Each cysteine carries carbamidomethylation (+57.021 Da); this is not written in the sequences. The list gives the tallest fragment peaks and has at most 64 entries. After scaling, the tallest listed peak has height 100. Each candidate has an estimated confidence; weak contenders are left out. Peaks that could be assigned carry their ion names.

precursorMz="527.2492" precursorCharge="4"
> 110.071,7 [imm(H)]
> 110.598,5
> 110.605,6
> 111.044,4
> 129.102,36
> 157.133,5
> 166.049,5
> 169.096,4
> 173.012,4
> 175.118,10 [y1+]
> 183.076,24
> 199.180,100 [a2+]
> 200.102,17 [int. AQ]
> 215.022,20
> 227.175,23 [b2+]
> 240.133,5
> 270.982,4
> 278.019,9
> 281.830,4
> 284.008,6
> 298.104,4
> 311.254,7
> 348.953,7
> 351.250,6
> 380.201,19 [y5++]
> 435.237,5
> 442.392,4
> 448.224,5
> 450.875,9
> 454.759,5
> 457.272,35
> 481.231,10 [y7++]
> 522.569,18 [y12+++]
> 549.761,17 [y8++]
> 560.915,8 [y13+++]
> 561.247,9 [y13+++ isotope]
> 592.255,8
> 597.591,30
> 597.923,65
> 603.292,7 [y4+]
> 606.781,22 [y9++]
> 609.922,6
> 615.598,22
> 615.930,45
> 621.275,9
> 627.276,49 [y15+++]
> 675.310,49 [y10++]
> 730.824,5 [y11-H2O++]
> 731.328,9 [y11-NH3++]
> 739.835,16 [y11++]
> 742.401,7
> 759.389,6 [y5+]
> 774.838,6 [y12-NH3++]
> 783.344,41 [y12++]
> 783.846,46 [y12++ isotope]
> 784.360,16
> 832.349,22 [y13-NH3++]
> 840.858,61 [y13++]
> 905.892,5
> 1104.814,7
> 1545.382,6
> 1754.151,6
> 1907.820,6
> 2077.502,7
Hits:
1. LLAQDSEHNHSDRNWQR, very high
Molecular formula: C87H132N32O30
Calculated mass: 2104.9787 Da
Mass error: -5.2 ppm
Share of listed intensity explained: 55%
Backbone bonds with an ion: 11 of 16
Residues the ladder does not order: A3-Q4, S11-D12, N14-Q16

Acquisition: Sample species: Homo sapiens. Proteins were cut into peptides with trypsin. Fragmentation: HCD.